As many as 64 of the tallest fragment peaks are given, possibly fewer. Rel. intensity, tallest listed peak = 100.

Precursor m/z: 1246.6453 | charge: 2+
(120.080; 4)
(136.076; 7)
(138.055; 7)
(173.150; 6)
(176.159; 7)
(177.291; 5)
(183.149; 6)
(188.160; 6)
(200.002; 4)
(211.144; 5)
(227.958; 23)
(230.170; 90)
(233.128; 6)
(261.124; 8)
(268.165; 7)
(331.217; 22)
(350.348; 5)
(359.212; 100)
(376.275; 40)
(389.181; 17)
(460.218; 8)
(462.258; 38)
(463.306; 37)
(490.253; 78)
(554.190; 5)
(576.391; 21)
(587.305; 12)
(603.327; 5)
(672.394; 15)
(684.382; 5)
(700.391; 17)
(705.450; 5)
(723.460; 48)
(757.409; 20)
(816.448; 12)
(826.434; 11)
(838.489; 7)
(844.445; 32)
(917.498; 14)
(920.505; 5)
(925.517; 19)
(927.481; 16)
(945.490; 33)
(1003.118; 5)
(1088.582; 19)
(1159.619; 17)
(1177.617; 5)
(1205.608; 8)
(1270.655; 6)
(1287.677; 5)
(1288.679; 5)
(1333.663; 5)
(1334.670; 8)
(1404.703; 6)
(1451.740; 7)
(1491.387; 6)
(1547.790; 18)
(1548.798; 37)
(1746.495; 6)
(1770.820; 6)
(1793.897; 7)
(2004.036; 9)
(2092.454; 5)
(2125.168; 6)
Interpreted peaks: Imm-F 120.08 | Imm-Y 136.08 | PL-CO internal 183.15 | PL internal 211.14 | intact tag 230.17 | PY-CO internal 233.13 | PY internal 261.12 | PLG internal 268.17 | a1 331.22 | b1 359.21 | y1 376.28 | PYQ internal 389.18 | PYQA internal 460.22 | a2 462.26 | y2 463.31 | b2 490.25 | y3 576.39 | b3 587.31 | a4 672.39 | b4 700.39 | y4-H2O 705.45 | y4 723.46 | b5 757.41 | a6 816.45 | b6-H2O 826.43 | y5 838.49 | b6 844.45 | a7 917.50 | y6 925.52 | b7-H2O 927.48 | b7 945.49 | y7 1088.58 | y8 1159.62 | a9 1177.62 | b9 1205.61 | y9-NH3 1270.66 | y9 1287.68 | y9+i 1288.68 | b10 1333.66 | b11 1404.70 | y11 1547.79
Peptide call: (+229.16)-EMPLGSTPYQAYSDFLSK(+229.16)
Estimated confidence: high
Next best: nothing close
Modifications: a TMT 6/10/11-plex tag on the N-terminus and a TMT 6/10/11-plex tag on K18
Elemental formula: C108[13C]8H176N22[15N]2O34S
Mass error: +2.0 ppm
Bonds covered: 16 of 17
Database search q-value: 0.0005
Protein's organism: Drosophila melanogaster
Order not fixed by the main ion series: P8-Y9

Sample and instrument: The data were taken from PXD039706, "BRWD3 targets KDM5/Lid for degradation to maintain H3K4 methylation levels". Sample origin: Drosophila melanogaster. Sample details: material: embryos; time: 18-24 h after egg laying; extract: anti-HA immunoprecipitation; mixed conditions: BRWD3-HA IP and Oregon-R control IP, 3 replicates each. The protein sample was treated with trypsin for digestion. Instrument = Orbitrap Fusion; fragmentation = HCD.